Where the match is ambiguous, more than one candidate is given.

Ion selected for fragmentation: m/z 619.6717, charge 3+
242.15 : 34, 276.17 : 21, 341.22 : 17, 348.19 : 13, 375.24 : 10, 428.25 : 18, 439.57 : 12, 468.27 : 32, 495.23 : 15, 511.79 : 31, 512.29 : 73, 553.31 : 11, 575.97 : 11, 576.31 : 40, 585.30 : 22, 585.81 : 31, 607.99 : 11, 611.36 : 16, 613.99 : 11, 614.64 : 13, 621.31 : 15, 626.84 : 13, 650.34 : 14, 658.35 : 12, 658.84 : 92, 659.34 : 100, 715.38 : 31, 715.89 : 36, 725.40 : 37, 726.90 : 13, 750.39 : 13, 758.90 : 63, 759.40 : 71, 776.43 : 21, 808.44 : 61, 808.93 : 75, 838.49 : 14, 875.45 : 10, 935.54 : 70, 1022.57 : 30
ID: LQVSIFM[Oxidation]SPINVHVTR 0.99
Elemental formula: C83H137N23O23S | Calculated monoisotopic mass: 1855.9978 Da | Intensity explained: 92% | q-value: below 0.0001 | Measured neutral mass: 1855.993 Da | Order not fixed by the main ion series: L1-Q2, T15-R16
Peaks accounted for: {"b2+": 242.15, "y2+": 276.17, "b3+": 341.22, "int(SIF)": 348.19, "y3+": 375.24, "b4+": 428.25, "y8++": 468.27, "int(SIFM[Oxidation])": 495.23, "y9++": 511.79, "y4+": 512.29, "y10-CH4SO++": 553.31, "y10-H2O++": 576.31, "y10++": 585.30, "y10++ M+1": 585.81, "y5+": 611.36, "precursor-NH3+++": 613.99, "y11-CH4SO++": 626.84, "y11++": 658.84, "y11++ M+1": 659.34, "y12++": 715.38, "y12++ M+1": 715.89, "y6+": 725.40, "y13-CH4SO++": 726.90, "y13-NH3++": 750.39, "y13++": 758.90, "y13++ M+1": 759.40, "y14-CH4SO++": 776.43, "y14++": 808.44, "y14++ M+1": 808.93, "y7+": 838.49, "y8+": 935.54, "y9+": 1022.57}

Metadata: The sample comes from Flavobacterium sp. F52. Whole-cell proteomics of Flavobacterium strains grown on xyloglucan versus glucose as sole carbon source to identify the machinery for xyloglucan utilisation. Triplicate cultures were compared by label-free quantification, revealing an induced polysaccharide utilisation locus (XyGUL). Recorded for this sample: material: whole cells; medium: minimal A medium with glucose. Digestion: trypsin. The mass spectrometer was Orbitrap Fusion.